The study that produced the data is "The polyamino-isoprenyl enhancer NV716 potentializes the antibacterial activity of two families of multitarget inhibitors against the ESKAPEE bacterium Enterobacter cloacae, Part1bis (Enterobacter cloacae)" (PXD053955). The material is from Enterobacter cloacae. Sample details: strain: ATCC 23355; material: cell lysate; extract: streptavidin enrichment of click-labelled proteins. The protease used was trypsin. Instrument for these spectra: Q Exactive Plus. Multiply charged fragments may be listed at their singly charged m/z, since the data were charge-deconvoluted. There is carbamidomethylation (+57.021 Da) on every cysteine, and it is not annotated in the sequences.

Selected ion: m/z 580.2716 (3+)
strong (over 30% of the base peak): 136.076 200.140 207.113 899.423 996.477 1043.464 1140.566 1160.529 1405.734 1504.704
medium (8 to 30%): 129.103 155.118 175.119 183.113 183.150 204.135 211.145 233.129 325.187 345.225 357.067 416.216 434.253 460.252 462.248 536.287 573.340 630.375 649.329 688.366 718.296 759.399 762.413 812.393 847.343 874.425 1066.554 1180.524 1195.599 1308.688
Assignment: AYPLNHPVECYGYR
ID confidence: 90%
Next best: nothing close
Modified residues: only the fixed ones
Calculated mass: 1737.7933 Da
Precursor mass error: -0.2 ppm
Matched intensity: 34%
Backbone bonds with an ion: 6 of 13
Ion assignments: [(136.076, "imm Y"), (175.119, "y1"), (207.113, "a2"), (325.187, "internal PLN"), (462.248, "internal PLNH"), (718.296, "y5"), (847.343, "y6"), (1043.464, "y8"), (1180.524, "y9"), (1504.704, "y12")]